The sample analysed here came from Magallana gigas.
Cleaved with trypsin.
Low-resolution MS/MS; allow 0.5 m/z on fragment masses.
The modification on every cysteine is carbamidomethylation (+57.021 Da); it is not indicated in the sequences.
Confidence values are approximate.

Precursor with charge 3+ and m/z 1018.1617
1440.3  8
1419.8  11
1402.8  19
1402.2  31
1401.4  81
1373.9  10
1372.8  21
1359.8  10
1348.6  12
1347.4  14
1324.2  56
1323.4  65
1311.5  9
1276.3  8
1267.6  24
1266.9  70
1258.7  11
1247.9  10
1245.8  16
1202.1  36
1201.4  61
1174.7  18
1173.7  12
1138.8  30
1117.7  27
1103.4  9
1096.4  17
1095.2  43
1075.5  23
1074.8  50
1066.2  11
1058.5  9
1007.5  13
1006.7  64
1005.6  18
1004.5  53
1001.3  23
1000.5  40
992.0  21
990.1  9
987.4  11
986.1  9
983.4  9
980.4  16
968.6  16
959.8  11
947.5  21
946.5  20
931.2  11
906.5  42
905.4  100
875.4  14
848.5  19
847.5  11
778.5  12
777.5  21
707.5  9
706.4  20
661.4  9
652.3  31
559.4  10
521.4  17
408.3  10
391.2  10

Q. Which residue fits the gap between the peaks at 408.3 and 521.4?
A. The residue matching the gap of 113.1 is leucine or isoleucine (L/I), residue mass 113.1.

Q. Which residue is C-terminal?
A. Arginine, written R.

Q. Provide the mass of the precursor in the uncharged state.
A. Using (m/z − 1.00728) × 3, the mass is 3051.463 Da.

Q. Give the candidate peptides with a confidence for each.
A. NHGVIMPDANKENCLNQLVGAAFGAAGQR (0.99)

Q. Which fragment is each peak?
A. 391.2 b4-NH3; 408.3 b4; 521.4 b5; 559.4 y6 or y12++; 652.3 b6; 706.4 y7; 707.5 y7 13C; 777.5 y8; 778.5 y8 13C; 847.5 b15++; 848.5 y9; 905.4 y10; 906.5 y10 13C; 968.6 b17++; 980.4 y28+++; 1004.5 y11; 1005.6 y11 13C; 1074.8 b19++; 1095.2 y21++; 1117.7 y12; 1138.8 b21++; 1201.4 y23++; 1245.8 y13; 1247.9 b23++; 1266.9 y24++; 1276.3 b24++; 1311.5 b25++; 1323.4 y25++; 1347.4 b26++; 1359.8 y14; 1372.8 y26++; 1401.4 y27++

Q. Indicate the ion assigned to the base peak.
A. m/z 905.4: y10, the last 10 residues (GAAFGAAGQR), charge 1+.